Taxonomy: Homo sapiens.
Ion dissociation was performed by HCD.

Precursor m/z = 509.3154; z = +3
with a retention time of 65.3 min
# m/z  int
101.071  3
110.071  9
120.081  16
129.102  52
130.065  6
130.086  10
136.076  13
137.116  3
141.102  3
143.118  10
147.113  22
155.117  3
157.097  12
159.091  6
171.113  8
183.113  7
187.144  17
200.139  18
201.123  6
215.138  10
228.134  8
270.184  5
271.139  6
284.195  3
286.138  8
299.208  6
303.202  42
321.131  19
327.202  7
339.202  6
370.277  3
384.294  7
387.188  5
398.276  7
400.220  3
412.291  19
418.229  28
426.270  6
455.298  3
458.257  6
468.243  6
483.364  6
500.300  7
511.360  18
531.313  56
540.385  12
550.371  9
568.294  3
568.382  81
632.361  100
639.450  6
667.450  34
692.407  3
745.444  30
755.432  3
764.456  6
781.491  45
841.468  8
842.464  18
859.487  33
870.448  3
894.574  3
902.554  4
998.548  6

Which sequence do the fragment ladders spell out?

The 3+ precursor at m/z 509.3154 corresponds to a neutral mass of 1524.924 Da.

y ions in order from the C-terminus, measured from water plus a proton (19.018):
y1 147.113: +128.095 = K
y ion 303.202: +156.089 = maybe R, or G + V; order not shown
y ion 418.229: +115.027 = D
y ion 531.313: +113.084 = L/I
y ion 632.361: +101.048 = T
y ion 745.444: +113.083 = L/I
y ion 859.487: +114.043 = N
Intact peptide (MH+) less the final y ion: 666.44 = an unread stretch

b series, N-terminal end first, starting from the mass of a proton (1.007):
b ion 299.208: +298.201 = an unread stretch
b ion 412.291: +113.083 = L/I
b ion 511.360: +99.069 = V
b ion 568.382: +57.022 = G
b ion 667.450: +99.068 = V
b ion 781.491: +114.041 = N
b ion 894.574: +113.083 = L/I

Reading, N- to C-terminus: (298.201 Da)LVGVNLTLD(156.089 Da)K (unresolved stretches are given as masses). Read L as L or I.

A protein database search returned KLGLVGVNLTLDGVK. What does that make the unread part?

The gap of 298.201 is KLG, calculated 298.200.
The gap of 156.089 is GV, calculated 156.090.
Whole peptide: calculated 1524.924 Da, measured 1524.924.

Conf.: very high
Ion assignments: 129.102 y1-H2O+, 130.086 y1-NH3+, 141.102 b3-H2O++, 143.118 int LG-CO, 147.113 y1+, 157.097 int VG, 171.113 int LG, 187.144 int LT-CO, 200.139 int NL-CO, 215.138 int LT, 228.134 int NL, 271.139 int GVN, 284.195 int LGL, 286.138 int LDG, 299.208 b3+, 303.202 y3+, 327.202 int VNL, 384.294 a4+, 387.188 int TLDG, 400.220 y4-H2O+, 412.291 b4+, 418.229 y4+, 483.364 a5+, 511.360 b5+, 531.313 y5+, 540.385 a6+, 550.371 b6-H2O+, 568.382 b6+, 632.361 y6+, 639.450 a7+, 667.450 b7+, 745.444 y7+, 781.491 b8+, 842.464 y8-NH3+, 859.487 y8+, 894.574 b9+, 998.548 y10-NH3+